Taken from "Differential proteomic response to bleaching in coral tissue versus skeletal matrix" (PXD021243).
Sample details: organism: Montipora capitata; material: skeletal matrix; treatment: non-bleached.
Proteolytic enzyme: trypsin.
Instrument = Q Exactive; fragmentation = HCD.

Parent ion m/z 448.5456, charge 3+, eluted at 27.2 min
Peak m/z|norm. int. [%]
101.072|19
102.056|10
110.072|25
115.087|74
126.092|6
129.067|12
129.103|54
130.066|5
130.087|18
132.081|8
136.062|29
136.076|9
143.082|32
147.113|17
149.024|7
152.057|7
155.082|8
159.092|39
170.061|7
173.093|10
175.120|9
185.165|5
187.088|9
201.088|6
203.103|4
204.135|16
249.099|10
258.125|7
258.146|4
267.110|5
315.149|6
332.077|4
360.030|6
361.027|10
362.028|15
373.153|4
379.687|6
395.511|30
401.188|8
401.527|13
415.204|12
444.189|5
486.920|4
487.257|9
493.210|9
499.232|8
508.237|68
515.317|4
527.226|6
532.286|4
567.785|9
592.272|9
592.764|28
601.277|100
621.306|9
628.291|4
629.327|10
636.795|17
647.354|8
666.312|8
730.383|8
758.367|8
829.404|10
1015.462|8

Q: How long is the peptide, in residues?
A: A total of 12 residues.

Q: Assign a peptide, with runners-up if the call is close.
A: AAWGEAHKC(cam)EGK (prob. 99%)

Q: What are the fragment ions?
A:
y10++: 601.277
a2: 115.087
y9++: 508.237
y1-H2O: 129.103
immonium W: 159.092
b2: 143.082
y10-NH3++: 592.764
immonium H: 110.072
y1-NH3: 130.087
y1: 147.113
y11++: 636.795
y2: 204.135
y7++: 415.204
immonium E: 102.056
EA-CO internal: 173.093
y7: 829.404
y5: 621.306
y10-H2O++: 592.272
y4: 493.210
y10+++: 401.188
y6: 758.367
y9: 1015.462
y9-H2O++: 499.232
AW internal: 258.125
EA internal: 201.088
y6++: 379.687
AWGE internal: 444.189
WGE internal: 373.153